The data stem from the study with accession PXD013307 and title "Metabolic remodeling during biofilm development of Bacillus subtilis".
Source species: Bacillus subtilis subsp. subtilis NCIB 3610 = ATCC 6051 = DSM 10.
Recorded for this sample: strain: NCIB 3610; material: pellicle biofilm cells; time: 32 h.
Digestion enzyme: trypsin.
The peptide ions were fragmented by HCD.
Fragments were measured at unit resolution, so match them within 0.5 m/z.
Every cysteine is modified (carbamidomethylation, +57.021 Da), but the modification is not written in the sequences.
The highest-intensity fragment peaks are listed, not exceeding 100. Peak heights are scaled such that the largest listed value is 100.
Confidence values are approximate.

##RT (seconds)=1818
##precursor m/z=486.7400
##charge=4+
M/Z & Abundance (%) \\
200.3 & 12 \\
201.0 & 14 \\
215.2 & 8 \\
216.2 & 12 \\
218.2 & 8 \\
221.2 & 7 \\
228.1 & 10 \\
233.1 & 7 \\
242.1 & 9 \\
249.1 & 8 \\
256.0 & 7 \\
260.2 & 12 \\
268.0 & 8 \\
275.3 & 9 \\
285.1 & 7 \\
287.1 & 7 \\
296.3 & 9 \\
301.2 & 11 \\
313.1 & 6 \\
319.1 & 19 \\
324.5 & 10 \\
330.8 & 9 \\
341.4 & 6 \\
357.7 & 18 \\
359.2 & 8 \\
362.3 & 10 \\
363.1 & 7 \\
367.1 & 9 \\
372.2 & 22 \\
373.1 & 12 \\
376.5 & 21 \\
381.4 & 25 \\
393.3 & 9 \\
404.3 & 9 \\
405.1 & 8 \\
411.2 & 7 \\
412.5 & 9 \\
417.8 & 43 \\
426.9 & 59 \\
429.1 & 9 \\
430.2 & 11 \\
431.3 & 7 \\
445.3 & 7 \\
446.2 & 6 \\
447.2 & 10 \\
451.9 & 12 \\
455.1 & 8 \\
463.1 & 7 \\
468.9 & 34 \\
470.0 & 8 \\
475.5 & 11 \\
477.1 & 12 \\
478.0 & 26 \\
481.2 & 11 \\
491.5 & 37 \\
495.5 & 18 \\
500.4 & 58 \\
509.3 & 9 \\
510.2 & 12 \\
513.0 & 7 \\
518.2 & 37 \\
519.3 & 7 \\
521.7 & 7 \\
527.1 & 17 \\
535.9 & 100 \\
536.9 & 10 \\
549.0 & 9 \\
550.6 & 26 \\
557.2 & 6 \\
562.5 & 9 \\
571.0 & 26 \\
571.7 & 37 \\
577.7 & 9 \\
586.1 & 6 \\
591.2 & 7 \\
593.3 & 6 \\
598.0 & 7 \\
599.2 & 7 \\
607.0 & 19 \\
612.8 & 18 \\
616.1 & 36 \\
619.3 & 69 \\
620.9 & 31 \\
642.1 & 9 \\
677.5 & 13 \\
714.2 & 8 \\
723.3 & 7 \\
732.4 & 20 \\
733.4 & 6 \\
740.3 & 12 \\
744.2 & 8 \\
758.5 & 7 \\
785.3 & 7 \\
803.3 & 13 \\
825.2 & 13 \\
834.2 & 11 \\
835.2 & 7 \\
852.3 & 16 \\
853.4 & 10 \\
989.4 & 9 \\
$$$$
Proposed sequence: HTHGTGCTFAAALTAQTAK
Certainty: 0.99
Modifications: only the fixed ones | Chemical formula: C82H130N26O27S | Error: -0.5 ppm | Intensity explained: 34% | Protein: Hydroxymethylpyrimidine/phosphomethylpyrimidine kinase (thiD, O31620) | Observed mass: 1942.931 Da
Interpreted peaks: 218.2 y2, 319.1 y3, 447.2 y4, 518.2 y5, 619.3 y6, 732.4 y7, 803.3 y8, 677.5 y13 2+, 591.2 b6, 296.3 b6 2+, 852.3 b8, 426.9 b8 2+, 500.4 b9 2+, 535.9 b10 2+, 571.7 b11 2+, 201.0 y2-NH3, 430.2 y4-NH3, 519.3 y5 M+1, 733.4 y7 M+1